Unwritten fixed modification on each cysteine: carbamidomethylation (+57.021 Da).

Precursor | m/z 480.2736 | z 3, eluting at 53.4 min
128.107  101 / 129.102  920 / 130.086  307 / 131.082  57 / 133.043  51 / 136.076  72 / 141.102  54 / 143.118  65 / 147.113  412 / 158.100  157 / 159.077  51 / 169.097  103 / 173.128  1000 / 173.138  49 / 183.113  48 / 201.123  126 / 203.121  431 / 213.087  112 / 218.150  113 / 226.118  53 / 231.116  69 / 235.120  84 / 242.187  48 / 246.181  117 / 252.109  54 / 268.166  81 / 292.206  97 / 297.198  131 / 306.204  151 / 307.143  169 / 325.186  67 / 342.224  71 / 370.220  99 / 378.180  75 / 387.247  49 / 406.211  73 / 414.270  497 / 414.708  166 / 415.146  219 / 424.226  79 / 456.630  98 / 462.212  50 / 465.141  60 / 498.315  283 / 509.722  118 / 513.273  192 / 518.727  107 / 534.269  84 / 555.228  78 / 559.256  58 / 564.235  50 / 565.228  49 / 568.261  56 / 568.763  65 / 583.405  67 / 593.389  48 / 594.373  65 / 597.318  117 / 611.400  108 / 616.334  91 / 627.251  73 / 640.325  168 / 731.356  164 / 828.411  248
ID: (+43.01)-RGIKLPDSDPAVK (65%)
Measured neutral mass: 1437.799 Da
Ion assignments: {"129.102": "y1-18", "414.270": "y4", "147.113": "y1", "130.086": "y1-17", "498.315": "b4", "828.411": "y8", "415.146": "int(PDSD)", "513.273": "b9^2+", "414.708": "y8^2+", "731.356": "y7", "306.204": "b5^2+", "297.198": "b5-18^2+", "597.318": "b11^2+", "246.181": "y2", "611.400": "b5", "370.220": "b3", "616.334": "y6", "268.166": "int(PAV)", "342.224": "a3", "583.405": "a5", "594.373": "b5-17", "593.389": "b5-18"}

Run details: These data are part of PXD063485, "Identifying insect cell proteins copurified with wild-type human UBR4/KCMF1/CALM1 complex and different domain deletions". Origin (species): Trichoplusia ni. Experimental condition: strain: High Five cells; material: purified recombinant human UBR4/KCMF1/CALM1 complex with copurified insect proteins; extract: HisTrap affinity and size-exclusion purification. The protein sample was treated with trypsin for digestion. Acquisition details: instrument Orbitrap Exploris 480, fragmentation HCD.